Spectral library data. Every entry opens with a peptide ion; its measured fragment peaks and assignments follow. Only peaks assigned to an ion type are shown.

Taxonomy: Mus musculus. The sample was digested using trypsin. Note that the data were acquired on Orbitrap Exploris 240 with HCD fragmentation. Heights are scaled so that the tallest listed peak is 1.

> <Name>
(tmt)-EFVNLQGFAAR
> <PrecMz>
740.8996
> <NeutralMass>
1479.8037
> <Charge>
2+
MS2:
• 112.085 — 0.10 = immonium R-NH3,
• 115.085 — 0.08 = AA-CO internal,
• 120.079 — 0.49 = immonium F,
• 143.080 — 0.04 = AA internal,
• 158.090 — 0.21 = y1-NH3,
• 175.116 — 0.60 = y1,
• 186.084 — 0.04 = QG internal,
• 186.121 — 0.03 = VN-CO internal,
• 200.136 — 0.04 = NL-CO internal,
• 205.094 — 0.06 = GF internal,
• 214.115 — 0.04 = VN internal,
• 219.146 — 0.04 = FV-CO internal,
• 228.131 — 0.04 = NL internal,
• 229.126 — 0.15 = y2-NH3,
• 230.166 — 0.68 = cleaved tag,
• 242.146 — 0.04 = LQ internal,
• 246.152 — 0.06 = y2,
• 247.141 — 0.03 = FV internal,
• 276.130 — 0.07 = GFA internal,
• 300.162 — 0.10 = y3-NH3,
• 317.187 — 0.03 = y3,
• 331.212 — 0.33 = a1,
• 333.150 — 0.06 = QGF internal,
• 356.187 — 0.03 = NLQ internal,
• 359.207 — 0.58 = b1,
• 361.181 — 0.08 = FVN internal,
• 404.187 — 0.02 = QGFA internal,
• 413.208 — 0.02 = NLQG internal,
• 447.229 — 0.04 = y4-NH3,
• 464.255 — 0.05 = y4,
• 474.264 — 0.03 = FVNL internal,
• 478.279 — 0.19 = a2,
• 504.249 — 0.05 = y5-NH3,
• 506.273 — 0.52 = b2,
• 521.274 — 0.17 = y5,
• 577.345 — 0.13 = a3,
• 605.340 — 0.43 = b3,
• 632.302 — 0.07 = y6-NH3,
• 649.330 — 0.17 = y6,
• 691.387 — 0.08 = a4,
• 719.380 — 1.00 = b4,
• 731.890 — 0.06 = prec-H2O++,
• 732.385 — 0.09 = prec-NH3++,
• 762.412 — 0.16 = y7,
• 804.467 — 0.13 = a5,
• 832.462 — 0.42 = b5,
• 859.427 — 0.13 = y8-NH3,
• 876.453 — 0.36 = y8,
• 932.523 — 0.05 = a6,
• 960.518 — 0.22 = b6,
• 975.519 — 0.27 = y9,
• 1000.514 — 0.05 = b7-NH3,
• 1017.539 — 0.33 = b7,
• 1105.561 — 0.03 = y10-NH3,
• 1122.585 — 0.54 = y10,
• 1136.610 — 0.10 = a8,
• 1147.575 — 0.03 = b8-NH3,
• 1164.605 — 0.10 = b8,
• 1235.640 — 0.06 = b9
//
ID confidence: 99%